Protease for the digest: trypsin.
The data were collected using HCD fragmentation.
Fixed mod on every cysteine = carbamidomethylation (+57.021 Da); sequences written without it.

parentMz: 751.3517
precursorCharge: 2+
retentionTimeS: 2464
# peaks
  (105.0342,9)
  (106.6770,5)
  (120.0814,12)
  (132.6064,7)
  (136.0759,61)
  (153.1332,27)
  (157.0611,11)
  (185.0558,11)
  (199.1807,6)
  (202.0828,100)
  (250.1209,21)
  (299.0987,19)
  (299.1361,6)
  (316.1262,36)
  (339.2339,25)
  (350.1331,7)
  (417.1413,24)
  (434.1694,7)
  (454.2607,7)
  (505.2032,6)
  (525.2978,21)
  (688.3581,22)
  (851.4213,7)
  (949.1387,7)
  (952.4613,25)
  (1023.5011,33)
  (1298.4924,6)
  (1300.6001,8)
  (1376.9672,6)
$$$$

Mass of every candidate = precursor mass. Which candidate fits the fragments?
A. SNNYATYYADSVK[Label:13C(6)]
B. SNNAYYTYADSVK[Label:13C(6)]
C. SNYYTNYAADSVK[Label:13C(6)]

Choice A, SNNYATYYADSVK[Label:13C(6)].

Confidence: near certain, 99%
Interpreted peaks:
m/z 136.0759: Y immonium
m/z 153.1332: y1
m/z 185.0558: b2-NH3
m/z 202.0828: b2
m/z 299.0987: b3-NH3
m/z 316.1262: b3
m/z 339.2339: y3
m/z 350.1331: internal YAD
m/z 454.2607: y4
m/z 525.2978: y5
m/z 688.3581: y6
m/z 851.4213: y7
m/z 952.4613: y8
m/z 1023.5011: y9
m/z 1300.6001: y11